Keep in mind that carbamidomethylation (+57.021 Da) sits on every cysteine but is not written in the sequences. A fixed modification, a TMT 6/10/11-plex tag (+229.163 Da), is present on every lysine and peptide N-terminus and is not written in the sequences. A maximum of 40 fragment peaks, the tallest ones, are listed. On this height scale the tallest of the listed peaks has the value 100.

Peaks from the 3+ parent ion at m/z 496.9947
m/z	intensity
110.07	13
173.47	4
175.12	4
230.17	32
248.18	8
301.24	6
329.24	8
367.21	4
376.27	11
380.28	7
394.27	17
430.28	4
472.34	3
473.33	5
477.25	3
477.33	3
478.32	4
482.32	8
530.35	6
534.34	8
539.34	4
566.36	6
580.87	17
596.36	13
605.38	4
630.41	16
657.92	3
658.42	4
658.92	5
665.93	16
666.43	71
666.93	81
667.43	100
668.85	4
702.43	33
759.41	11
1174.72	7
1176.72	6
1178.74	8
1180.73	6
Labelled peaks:
376.27	y1
477.33	y2
534.34	y3
605.38	y4
702.43	y5
530.35	y6 2+
580.87	y7 2+
329.24	b1
430.28	b2
394.27	b3 2+
478.32	b5 2+
301.24	a1
230.17	cleaved tag
Peptide matches: {"VTKPAGTK": "99%"}
PTMs: only the fixed ones
Molecular formula: C59[13C]12H124N13[15N]3O17
Monoisotopic mass: 1487.9644 Da
Bonds covered: 7 of 7
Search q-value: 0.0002
Protein: Putative regulator of chromosome condensation protein (CTHT_0044600, G0S954)
Position in protein: 43-50
Measured neutral mass: 1487.962 Da

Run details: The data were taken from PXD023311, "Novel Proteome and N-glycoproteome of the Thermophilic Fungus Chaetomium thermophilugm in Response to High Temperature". The sample originates from Thermochaetoides thermophila. Sample details: strain: CGMCC 3.17990; material: mycelium; medium: CCM medium; time: 3 days growth; temperature: 30, 50 and 55 °C mixed in one TMT set; fraction: 10. Digestion enzyme: trypsin. Fragmentation by HCD; spectra measured on Q Exactive Plus.